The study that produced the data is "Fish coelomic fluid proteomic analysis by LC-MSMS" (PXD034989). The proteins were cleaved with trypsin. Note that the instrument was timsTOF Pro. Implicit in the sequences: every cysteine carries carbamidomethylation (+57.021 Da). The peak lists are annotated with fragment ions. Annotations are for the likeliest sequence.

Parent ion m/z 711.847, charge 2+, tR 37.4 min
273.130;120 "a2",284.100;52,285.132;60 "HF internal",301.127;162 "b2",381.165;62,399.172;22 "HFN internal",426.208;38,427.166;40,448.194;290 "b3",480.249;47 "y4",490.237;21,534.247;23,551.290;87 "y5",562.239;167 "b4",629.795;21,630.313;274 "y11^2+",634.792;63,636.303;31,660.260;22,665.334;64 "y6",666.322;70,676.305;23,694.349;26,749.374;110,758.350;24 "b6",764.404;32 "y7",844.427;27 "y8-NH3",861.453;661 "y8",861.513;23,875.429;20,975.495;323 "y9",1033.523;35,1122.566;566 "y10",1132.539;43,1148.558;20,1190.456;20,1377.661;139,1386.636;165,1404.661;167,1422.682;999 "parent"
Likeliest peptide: YHFNPVNAYAAR
Confidence in the match: very strong
Modified residues: none
Chemical formula: C66H91N19O17
Monoisotopic mass: 1421.6840 Da
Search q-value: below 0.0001
From protein: Complement component c3b, tandem duplicate 2 (LOC116065646, A0A8C9XMR8)
Position in protein: 1426-1437